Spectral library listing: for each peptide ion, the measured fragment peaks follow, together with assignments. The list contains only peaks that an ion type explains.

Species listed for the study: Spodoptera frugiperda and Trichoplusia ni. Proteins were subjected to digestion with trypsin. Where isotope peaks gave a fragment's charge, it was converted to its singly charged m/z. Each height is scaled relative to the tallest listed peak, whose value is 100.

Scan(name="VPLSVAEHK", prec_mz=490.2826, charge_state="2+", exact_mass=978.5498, peak_list=[(129.102,15,"y1-H2O"),(130.087,4,"y1-NH3"),(147.113,13,"y1"),(169.134,6,"a2"),(183.149,27,"PL-CO internal"),(197.129,16,"b2"),(211.145,7,"PL internal"),(266.162,3,"y2-H2O"),(284.172,12,"y2"),(431.745,14,"y8-H2O^2+"),(484.251,7,"y4"),(583.323,6,"y5"),(652.342,6,"y6-H2O"),(670.352,72,"y6"),(783.435,39,"y7"),(880.491,100,"y8")])
Estimated probability: 99%

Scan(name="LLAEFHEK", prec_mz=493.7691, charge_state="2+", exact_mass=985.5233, peak_list=[(147.113,1,"y1"),(157.134,1,"LA-CO internal"),(185.128,2,"LA internal"),(199.181,44,"a2"),(201.087,1,"AE internal"),(227.176,14,"b2"),(257.140,1,"FH-CO internal"),(258.145,2,"y2-H2O"),(267.108,4,"HE internal"),(276.156,3,"y2"),(285.137,3,"FH internal"),(298.213,1,"b3"),(413.214,10,"y3"),(485.214,9,"AEFH internal"),(560.284,15,"y4"),(671.316,3,"y5-H2O"),(689.327,14,"y5"),(742.353,4,"y6-H2O"),(760.363,100,"y6"),(873.447,32,"y7")])
Estimated probability: 99%

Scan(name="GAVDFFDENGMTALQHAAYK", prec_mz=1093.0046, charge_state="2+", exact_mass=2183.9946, peak_list=[(120.081,31,"immonium F"),(129.066,7,"b2"),(129.103,6,"y1-H2O"),(130.086,5,"y1-NH3"),(147.113,14,"y1"),(209.105,11,"HA internal"),(215.103,15,"VD internal"),(228.134,23,"b3"),(235.107,22,"AY internal"),(263.104,27,"DF internal"),(310.176,33,"y2"),(343.162,62,"b4"),(362.172,10,"VDF internal"),(381.214,35,"y3"),(410.173,15,"DFF internal"),(452.252,54,"y4"),(472.222,8,"b5-H2O"),(490.229,13,"b5"),(589.310,100,"y5"),(700.339,15,"y6-NH3"),(717.370,29,"y6"),(830.461,13,"y7"),(901.494,30,"y8"),(1002.540,46,"y9"),(1084.490,8,"precursor-NH3^2+"),(1133.575,19,"y10"),(1190.603,90,"y11"),(1416.662,12,"y13-NH3"),(1433.699,38,"y13"),(1531.706,12,"y14-NH3"),(1548.724,52,"y14"),(1695.774,79,"y15")])
Estimated probability: 99%

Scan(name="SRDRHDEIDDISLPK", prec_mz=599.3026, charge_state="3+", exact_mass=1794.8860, peak_list=[(129.102,5,"y1-H2O"),(147.113,13,"y1"),(226.154,11,"y2-H2O"),(244.166,62,"y2"),(384.181,13,"b6^2+"),(767.869,4,"b13-H2O^2+"),(768.361,10,"b13-NH3^2+"),(1124.512,31,"b9"),(1222.523,18,"b10-NH3"),(1239.537,92,"b10"),(1352.628,11,"b11"),(1421.640,84,"b12-H2O"),(1439.652,80,"b12"),(1524.749,38,"a13"),(1552.740,48,"b13"),(1795.891,100,"precursor")])
Estimated probability: 99%

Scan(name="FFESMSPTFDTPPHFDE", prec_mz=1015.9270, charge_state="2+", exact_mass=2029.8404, peak_list=[(120.081,23,"immonium F"),(199.071,1,"ES-H2O internal"),(199.109,1,"PT internal"),(217.081,2,"ES internal"),(219.080,1,"SM internal"),(235.118,5,"PH internal"),(263.103,1,"FD internal"),(267.149,39,"a2"),(277.119,6,"FE internal"),(285.135,4,"HF internal"),(288.101,1,"SMS-H2O internal"),(295.144,23,"b2"),(306.113,2,"SMS internal"),(346.141,4,"FES-H2O internal"),(364.150,7,"FES internal"),(424.185,10,"b3"),(435.158,2,"ESMS internal"),(461.207,4,"PTFD internal"),(479.242,4,"PPHF internal"),(493.210,5,"b4-H2O"),(511.221,2,"b4"),(547.215,9,"y4"),(562.249,1,"PTFDT internal"),(594.270,5,"PPHFD internal"),(644.271,14,"y5"),(695.312,4,"y12^2+"),(723.316,1,"y6-H2O"),(741.322,100,"y6"),(842.371,19,"y7"),(957.408,2,"y8"),(1104.474,3,"y9"),(1205.508,4,"y10"),(1284.556,6,"y11-H2O"),(1302.563,37,"y11"),(1371.585,2,"y12-H2O"),(1389.594,22,"y12"),(1520.627,4,"y13"),(1607.667,2,"y14")])
Estimated probability: 99%

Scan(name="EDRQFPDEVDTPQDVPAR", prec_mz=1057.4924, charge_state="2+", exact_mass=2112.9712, peak_list=[(175.119,1,"y1"),(343.210,2,"y3"),(442.277,14,"y4"),(782.423,2,"y7"),(883.462,12,"y8"),(888.388,6,"b7"),(984.461,1,"y17-NH3^2+"),(992.967,2,"y17^2+"),(998.482,2,"y9"),(1226.607,7,"y11"),(1231.514,12,"b10"),(1438.686,2,"y13"),(1585.773,1,"y14"),(1654.692,2,"b14-H2O"),(1672.712,9,"b14"),(1869.907,8,"y16"),(2113.981,100,"precursor")])
Estimated probability: 99%